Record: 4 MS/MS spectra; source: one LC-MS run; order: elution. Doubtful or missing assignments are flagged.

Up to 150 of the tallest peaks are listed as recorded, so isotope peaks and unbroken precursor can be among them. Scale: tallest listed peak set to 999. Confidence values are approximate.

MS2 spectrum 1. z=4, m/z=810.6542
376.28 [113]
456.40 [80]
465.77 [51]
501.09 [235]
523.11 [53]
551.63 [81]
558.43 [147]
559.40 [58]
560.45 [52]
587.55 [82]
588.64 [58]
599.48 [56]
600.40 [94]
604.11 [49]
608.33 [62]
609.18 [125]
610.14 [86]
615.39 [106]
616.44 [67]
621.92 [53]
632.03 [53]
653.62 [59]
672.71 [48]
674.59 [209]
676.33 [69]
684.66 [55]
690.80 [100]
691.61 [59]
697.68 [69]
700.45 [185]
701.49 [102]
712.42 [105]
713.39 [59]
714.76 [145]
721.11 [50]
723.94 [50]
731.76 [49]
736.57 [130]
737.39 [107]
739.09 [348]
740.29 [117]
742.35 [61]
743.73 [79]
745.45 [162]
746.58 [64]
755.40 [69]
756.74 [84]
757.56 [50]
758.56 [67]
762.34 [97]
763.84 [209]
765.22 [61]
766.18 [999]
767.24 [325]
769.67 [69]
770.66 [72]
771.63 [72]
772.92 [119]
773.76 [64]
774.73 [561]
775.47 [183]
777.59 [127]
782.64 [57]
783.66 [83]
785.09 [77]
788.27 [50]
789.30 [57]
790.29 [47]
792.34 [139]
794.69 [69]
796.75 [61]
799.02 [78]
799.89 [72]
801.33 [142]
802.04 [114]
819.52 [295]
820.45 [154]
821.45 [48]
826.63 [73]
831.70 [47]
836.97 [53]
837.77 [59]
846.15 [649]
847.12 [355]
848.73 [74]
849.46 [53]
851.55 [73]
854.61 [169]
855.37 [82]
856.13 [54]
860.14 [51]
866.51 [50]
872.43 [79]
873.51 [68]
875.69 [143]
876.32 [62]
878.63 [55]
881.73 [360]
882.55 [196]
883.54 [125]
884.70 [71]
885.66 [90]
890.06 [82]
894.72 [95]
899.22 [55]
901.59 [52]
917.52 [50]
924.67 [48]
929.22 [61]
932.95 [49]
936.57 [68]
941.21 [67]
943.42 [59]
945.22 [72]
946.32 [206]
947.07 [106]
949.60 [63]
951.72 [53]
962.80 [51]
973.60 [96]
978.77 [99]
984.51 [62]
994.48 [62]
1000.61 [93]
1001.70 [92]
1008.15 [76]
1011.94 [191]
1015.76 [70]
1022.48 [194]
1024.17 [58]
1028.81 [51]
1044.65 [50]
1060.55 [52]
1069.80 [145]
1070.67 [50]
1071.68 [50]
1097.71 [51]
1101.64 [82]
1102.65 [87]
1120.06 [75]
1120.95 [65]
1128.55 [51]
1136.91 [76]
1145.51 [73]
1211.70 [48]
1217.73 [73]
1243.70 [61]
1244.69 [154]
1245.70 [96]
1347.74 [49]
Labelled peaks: y5+ (558.43), y6+ (615.39), y7+ (762.34), y8+ (819.52), y15++ (766.18), y16++ (846.15), y17++ (881.73), y18++ (946.32), y19++ (1011.94), b2+ (456.40), b3+ (587.55), b4+ (700.45), b8+ (1000.61), b9+ (1101.64), b11+ (1347.74), b12++ (739.09), b13++ (774.73), y7-NH3+ (745.45), b14++ or b6-H2O+ (854.61), b4+ isotope (701.49), y7-NH3+ isotope (746.58), y8+ isotope (820.45)
Candidate peptides: {"[TMT6plex]-IIMIGDGATDMEAC[Carbamidomethyl]PPADAFIGFGGNVIR at M+2": "very high"}

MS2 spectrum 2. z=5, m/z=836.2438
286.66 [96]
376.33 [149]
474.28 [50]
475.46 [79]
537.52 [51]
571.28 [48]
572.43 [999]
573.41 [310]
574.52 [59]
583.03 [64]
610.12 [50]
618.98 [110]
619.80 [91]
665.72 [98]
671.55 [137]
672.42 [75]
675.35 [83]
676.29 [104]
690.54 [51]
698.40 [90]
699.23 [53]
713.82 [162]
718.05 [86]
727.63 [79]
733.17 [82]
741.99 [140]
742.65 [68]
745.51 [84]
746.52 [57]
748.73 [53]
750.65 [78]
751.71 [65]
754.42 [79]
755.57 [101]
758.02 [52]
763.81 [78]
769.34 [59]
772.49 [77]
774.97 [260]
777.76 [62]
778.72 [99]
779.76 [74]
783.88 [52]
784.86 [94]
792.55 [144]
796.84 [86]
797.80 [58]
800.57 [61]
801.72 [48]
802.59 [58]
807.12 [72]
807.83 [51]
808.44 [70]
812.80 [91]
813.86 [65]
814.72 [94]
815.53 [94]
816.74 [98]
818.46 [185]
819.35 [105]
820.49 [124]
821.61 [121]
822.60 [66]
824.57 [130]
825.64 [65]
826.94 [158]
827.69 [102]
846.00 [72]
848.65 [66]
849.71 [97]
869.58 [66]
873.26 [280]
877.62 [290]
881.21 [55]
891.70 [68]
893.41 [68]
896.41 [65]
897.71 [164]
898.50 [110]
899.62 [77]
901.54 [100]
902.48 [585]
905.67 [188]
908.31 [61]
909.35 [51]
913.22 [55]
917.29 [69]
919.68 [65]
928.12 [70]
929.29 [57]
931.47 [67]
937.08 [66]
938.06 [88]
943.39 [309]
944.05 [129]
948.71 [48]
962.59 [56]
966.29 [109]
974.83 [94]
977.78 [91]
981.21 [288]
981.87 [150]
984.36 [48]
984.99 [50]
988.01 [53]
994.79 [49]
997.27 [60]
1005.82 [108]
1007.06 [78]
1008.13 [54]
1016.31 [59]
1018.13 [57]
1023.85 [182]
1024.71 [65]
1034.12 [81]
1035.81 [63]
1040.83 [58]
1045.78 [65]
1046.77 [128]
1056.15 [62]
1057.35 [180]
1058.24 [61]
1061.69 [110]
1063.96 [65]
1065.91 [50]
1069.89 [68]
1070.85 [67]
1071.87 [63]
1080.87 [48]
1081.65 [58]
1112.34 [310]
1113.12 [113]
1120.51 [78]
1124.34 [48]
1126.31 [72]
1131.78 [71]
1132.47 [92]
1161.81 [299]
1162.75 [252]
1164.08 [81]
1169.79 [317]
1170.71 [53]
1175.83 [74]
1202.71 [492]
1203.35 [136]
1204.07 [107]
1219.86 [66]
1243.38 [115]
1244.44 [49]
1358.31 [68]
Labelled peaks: y1+ (376.33), y2+ (475.46), y3+ (572.43), y4+ (671.55), y6+ (897.71), y7+ (994.79), y9++ (618.98), b18++ (1046.77), b19++ (1112.34), b20++ (1161.81), b21++ (1243.38), y15++ or y7-NH3+ (977.78), y3+ isotope (573.41), y4+ isotope (672.42)
Candidate peptides: {"[TMT6plex]-YPLFASGSDDGSVIVC[Carbamidomethyl]HGMVYNDLLQNPLLVPVK[TMT6plex] at M+1": "high"}

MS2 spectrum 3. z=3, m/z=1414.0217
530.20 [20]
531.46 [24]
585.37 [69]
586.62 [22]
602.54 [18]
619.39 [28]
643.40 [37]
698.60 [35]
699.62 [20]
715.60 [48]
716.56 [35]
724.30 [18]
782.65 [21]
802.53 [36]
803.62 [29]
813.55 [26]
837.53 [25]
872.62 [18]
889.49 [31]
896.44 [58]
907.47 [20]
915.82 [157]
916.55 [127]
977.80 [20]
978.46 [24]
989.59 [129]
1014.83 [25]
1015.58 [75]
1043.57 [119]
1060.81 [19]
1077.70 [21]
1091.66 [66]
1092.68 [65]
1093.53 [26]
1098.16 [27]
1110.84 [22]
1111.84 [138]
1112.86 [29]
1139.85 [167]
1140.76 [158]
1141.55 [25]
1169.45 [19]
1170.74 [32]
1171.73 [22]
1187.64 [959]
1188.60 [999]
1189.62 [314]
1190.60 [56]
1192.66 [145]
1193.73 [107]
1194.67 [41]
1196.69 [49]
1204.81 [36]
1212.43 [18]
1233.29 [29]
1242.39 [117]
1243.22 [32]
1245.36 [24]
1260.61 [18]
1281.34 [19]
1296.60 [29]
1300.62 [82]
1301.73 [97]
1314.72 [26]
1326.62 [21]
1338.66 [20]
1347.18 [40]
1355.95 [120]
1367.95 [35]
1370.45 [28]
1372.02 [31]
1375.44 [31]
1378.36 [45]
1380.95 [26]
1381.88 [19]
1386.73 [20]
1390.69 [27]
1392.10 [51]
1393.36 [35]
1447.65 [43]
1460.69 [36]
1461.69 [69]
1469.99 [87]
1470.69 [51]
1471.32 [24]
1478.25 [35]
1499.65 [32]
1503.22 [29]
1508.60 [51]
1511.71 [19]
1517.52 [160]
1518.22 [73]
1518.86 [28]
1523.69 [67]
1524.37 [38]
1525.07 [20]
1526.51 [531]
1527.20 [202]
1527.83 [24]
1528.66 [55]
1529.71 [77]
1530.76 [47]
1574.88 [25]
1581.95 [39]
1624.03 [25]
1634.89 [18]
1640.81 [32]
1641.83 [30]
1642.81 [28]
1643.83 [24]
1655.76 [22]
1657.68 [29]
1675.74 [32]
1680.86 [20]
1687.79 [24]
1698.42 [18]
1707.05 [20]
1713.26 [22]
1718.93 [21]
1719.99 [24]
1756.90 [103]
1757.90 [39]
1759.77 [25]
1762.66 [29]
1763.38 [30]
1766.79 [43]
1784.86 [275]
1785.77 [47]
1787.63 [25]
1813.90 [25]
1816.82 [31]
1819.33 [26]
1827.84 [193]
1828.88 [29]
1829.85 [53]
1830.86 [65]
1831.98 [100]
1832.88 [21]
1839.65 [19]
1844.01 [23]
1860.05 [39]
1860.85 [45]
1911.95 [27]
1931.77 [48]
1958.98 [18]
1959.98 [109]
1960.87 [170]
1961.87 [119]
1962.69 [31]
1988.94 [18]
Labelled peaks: y5+ (585.37), y6+ (698.60), y7+ (813.55), y9+ (1091.66), y10+ (1188.60), y11+ (1301.73), y13+ (1529.71), y17++ (989.59), y19++ (1111.84), y20++ (1139.85), y22++ (1242.39), y31++ (1718.93), b3+ (531.46), b5+ (715.60), b6+ (802.53), b7+ (889.49), b9+ (1077.70), b10+ (1192.66), b12+ (1390.69), b14+ (1640.81), b17+ (1959.98), b32++ (1827.84), y17-NH3+ (1960.87), a16+ (1784.86), y6+ isotope (699.62), y10+ isotope (1189.62), b10+ isotope (1193.73), y13+ isotope (1530.76), b14+ isotope (1641.83), y17-NH3+ isotope (1961.87)
Candidate peptides: {"[TMT6plex]-TLSAISSSTDPTSYDGFGPFM[Oxidation]PGFDIIPYN[Deamidated]DLPALER at M+2": "high"}

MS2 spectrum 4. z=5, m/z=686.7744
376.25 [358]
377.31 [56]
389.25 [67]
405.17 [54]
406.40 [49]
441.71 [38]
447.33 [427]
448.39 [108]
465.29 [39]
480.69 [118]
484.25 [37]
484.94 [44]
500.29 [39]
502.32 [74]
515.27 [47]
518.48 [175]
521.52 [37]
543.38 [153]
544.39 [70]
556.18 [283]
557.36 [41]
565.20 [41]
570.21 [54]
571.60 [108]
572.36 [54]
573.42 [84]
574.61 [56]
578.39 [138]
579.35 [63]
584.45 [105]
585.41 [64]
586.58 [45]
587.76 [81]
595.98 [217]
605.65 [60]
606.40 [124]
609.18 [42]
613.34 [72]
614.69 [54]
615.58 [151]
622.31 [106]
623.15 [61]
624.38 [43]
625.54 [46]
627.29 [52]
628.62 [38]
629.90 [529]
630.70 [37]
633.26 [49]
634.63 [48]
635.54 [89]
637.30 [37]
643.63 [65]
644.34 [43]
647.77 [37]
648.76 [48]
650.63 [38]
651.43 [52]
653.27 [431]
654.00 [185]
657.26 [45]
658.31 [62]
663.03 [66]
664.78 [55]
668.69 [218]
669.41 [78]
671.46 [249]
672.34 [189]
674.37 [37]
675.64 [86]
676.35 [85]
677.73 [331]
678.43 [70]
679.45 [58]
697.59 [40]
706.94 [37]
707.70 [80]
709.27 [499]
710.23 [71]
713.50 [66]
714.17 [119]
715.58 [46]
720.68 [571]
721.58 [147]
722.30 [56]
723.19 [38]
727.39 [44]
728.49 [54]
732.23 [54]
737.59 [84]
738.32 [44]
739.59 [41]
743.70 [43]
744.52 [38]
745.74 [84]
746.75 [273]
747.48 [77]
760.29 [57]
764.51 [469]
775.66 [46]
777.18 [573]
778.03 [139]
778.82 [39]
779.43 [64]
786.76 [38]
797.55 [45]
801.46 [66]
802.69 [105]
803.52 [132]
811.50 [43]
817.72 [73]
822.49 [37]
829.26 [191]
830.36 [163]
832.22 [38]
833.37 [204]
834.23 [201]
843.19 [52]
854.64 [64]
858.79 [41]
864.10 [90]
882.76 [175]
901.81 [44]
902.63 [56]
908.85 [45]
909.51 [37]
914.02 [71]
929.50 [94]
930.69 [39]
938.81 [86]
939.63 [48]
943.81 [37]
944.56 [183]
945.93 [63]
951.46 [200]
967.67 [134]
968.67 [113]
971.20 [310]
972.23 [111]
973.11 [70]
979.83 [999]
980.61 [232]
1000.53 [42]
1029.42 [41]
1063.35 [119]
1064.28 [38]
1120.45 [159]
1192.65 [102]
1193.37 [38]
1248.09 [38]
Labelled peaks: y1+ (376.25), y2+ (447.33), y3+ (578.39), y9++ (595.98), y14++ (882.76), y15++ (938.81), b3+ (556.18), b4+ (653.27), b12++ (720.68), b13++ (777.18), b14++ (833.37), b16++ (971.20), b18++ (1063.35), y1+ isotope (377.31), y2+ isotope (448.39), b3+ isotope (557.36), y3+ isotope (579.35)
Candidate peptides: {"[TMT6plex]-LGRPTLSSEVGIIIC[Carbamidomethyl]DIANPASLDEMAK[TMT6plex] at M+1": "low", "[TMT6plex]-LGRPTLSSEVGIIIC[Carbamidomethyl]DIAN[Deamidated]PASLDEMAK[TMT6plex]": "low"}

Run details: This sample is of Homo sapiens origin. Cleavage enzyme: trypsin. These are CID spectra acquired on Orbitrap Fusion Lumos. Expect fragment mass errors of up to 0.5 m/z.